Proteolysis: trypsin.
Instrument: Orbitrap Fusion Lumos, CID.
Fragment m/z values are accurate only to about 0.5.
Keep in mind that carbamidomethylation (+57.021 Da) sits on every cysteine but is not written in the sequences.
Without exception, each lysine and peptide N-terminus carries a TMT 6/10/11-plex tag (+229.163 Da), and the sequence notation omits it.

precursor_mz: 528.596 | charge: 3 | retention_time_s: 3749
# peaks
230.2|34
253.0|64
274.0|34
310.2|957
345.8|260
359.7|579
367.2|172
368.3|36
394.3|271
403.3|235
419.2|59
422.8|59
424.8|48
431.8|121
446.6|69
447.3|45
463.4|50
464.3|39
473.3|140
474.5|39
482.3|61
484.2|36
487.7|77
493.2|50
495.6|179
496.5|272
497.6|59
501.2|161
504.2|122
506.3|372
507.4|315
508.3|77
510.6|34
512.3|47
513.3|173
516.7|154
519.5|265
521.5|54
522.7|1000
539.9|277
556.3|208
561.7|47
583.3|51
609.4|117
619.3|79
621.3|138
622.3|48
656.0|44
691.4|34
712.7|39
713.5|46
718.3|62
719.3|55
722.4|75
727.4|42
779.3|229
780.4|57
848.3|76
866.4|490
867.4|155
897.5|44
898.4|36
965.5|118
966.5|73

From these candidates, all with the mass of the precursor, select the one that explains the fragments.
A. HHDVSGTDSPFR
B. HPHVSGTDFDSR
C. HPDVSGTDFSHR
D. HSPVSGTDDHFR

It is A, HHDVSGTDSPFR. The b and y ions that match come to 20 for A, 6 for B, 5 for C and 3 for D.

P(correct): 99%
Fragment assignments: y(3) at 419.2; y(4) at 506.3; y(5) at 621.3; y(6) at 722.4; y(7) at 779.3; y(8) at 866.4; y(9) at 965.5; y(11) 2+ at 609.4; b(1) at 367.2; b(2) at 504.2; b(3) at 619.3; b(3) 2+ at 310.2; b(4) at 718.3; b(4) 2+ at 359.7; b(5) 2+ at 403.3; b(6) 2+ at 431.8; b(7) 2+ at 482.3; b(8) 2+ at 539.9; b(9) 2+ at 583.3; y(8)-H2O at 848.3; b(7)-H2O 2+ at 473.3; precursor-H2O 3+ at 522.7; b(1) 13C at 368.3; y(5) 13C at 622.3; y(7) 13C at 780.4; y(8) 13C at 867.4; y(9) 13C at 966.5